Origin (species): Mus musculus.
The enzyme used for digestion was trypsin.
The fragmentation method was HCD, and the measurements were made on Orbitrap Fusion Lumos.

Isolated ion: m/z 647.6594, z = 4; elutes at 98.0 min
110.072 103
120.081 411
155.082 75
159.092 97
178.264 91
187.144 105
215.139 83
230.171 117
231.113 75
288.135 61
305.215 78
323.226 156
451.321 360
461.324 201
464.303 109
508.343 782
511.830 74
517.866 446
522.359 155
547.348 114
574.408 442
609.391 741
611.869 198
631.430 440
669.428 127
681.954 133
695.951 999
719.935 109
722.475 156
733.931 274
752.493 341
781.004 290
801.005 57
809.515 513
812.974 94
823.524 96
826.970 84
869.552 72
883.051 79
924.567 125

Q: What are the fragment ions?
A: y1 451.32, y2 508.34, y3 609.39, y4 722.48, y5 823.52, b3++ 461.32, b4++ 517.87, b5++ 574.41, b6++ 631.43, b7++ 695.95, b8++ 752.49, b9++ 781.00, b10++ 809.52, b11++ 883.05, b10-NH3++ 801.01, b12-H2O++ 924.57, int(TL-CO) 187.14, int(TL) 215.14, imm F 120.08, intact tag 305.22

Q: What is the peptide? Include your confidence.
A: [TMTpro]-K[TMTpro]ALLLNELGGFTLTGK[TMTpro]
Match probability: 0.99
Other contenders: none close

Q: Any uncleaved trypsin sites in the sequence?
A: The sequence shows 1: after K1.

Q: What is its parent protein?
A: Sodium/calcium exchanger 1 (Slc8a1, P70414), residues 635 to 650.